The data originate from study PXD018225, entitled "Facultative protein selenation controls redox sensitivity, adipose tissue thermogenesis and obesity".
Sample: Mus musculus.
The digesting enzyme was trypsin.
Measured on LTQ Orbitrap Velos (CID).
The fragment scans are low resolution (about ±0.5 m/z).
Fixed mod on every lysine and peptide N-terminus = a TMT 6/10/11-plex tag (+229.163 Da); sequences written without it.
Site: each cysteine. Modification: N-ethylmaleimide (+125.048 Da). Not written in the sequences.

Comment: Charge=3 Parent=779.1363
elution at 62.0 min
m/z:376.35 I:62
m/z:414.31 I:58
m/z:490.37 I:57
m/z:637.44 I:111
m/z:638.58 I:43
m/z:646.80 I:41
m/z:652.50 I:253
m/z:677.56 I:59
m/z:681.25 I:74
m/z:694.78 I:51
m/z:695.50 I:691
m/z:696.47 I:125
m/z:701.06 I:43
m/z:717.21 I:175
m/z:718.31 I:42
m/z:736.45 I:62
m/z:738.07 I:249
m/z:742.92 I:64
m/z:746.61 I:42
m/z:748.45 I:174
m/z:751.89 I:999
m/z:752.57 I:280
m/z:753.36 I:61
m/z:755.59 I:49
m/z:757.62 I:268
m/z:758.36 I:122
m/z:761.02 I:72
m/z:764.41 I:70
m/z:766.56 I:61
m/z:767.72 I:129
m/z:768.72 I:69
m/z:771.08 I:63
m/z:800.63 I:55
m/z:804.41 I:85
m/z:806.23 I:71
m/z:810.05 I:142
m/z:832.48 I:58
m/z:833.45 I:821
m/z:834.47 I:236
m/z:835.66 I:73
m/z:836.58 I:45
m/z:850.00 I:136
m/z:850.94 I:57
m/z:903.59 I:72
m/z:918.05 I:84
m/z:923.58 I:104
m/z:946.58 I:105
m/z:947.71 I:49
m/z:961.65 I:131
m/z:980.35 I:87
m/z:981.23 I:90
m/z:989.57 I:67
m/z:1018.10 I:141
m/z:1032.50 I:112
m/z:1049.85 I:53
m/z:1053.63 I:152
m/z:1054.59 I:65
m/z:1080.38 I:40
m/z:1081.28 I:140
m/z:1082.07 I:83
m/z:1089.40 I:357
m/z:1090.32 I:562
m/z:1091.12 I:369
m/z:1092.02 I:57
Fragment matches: y1 +K 376.35, y2 +N 490.37, y3 +F 637.44, y4 +V 736.45, y5 +P 833.45, y6 +L 946.58, y7(2+) +K 652.50, y8(2+) +E 717.21, y9(2+) +V 766.56, y10(2+) +S 810.05, y12(2+) +SE 918.05, y13(2+) +S 961.65, y14(2+) +L 1018.10, b2 +AL 414.31, b6 804.41, b7 +V 903.59, b8 +E 1032.50, b9(2+) +K 695.50, b10(2+) +L 751.89, b11(2+) +P 800.63, b12(2+) +V 850.00, b13(2+) +F 923.58, y9-18(2+) 757.62, y3 13C 638.58, y5 13C 834.47, y6 13C 947.71
Best hit: ALSSESVEKLPVFNK
Confidence: firm
Modifications: only the fixed ones | Molecular formula: C98[13C]12H182N21[15N]3O30 | Calculated monoisotopic mass: 2334.3767 Da | Intensity explained: 54% | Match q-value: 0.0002 | Order not shown by the fragments: S4-E5